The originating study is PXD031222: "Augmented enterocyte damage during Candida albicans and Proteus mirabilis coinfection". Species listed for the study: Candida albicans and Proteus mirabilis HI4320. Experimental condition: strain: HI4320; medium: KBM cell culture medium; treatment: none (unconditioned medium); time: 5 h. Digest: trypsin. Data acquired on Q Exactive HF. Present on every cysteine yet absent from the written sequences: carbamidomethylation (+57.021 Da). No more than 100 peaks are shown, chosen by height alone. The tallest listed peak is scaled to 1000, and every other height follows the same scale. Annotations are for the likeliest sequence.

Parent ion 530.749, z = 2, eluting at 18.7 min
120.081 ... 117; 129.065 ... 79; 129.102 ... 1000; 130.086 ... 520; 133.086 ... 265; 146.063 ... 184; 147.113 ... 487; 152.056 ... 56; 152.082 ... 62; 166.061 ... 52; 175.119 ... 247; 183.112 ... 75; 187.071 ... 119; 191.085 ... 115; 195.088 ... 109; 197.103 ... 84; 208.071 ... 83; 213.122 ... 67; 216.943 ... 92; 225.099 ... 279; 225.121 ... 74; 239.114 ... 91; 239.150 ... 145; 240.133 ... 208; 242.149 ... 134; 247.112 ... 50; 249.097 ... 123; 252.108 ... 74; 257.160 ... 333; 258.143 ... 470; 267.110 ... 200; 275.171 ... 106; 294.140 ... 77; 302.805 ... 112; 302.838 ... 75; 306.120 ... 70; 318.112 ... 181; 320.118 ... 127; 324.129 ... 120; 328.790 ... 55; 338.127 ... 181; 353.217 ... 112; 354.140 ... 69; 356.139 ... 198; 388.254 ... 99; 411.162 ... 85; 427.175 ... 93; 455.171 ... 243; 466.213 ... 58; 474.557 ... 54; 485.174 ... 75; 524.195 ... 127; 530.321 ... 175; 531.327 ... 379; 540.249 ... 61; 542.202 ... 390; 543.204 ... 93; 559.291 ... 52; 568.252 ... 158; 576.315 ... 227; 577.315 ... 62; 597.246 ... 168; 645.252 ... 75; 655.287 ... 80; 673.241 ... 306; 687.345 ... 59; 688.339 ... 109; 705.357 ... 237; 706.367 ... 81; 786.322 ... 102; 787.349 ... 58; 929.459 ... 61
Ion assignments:
* 147.113 = y1
* 275.171 = y2
* 388.254 = y3
* 576.315 = y5
* 705.357 = y6
* 356.139 = b3
* 542.202 = b5
* 673.241 = b6
* 786.322 = b7
* 129.102 = y1-H2O
* 130.086 = y1-NH3
* 257.160 = y2-H2O
* 258.143 = y2-NH3
* 559.291 = y5-NH3
* 687.345 = y6-H2O
* 338.127 = b3-H2O
* 524.195 = b5-H2O
* 191.085 = a2
* 306.120 = int HEG-H2O
* 318.112 = int EGM
* 324.129 = int HEG
* 354.140 = int SHE
* 411.162 = int SHEG
* 455.171 = int HEGM
* 543.204 = b5 M+1
* 577.315 = y5 M+1
* 706.367 = y6 M+1
Rank 1: MSHEGMLQK (prob. 99%)
Modified residues: none; Formula: C43H73N13O14S2; Calculated monoisotopic mass: 1059.4841 Da; Cleavages seen: 6 of 8; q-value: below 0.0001; Protein match: Putrescine-binding periplasmic protein (potD, B4EYH9); Protein positions: 89-97; Organism: Proteus mirabilis; Order not fixed by the main ion series: M1-H3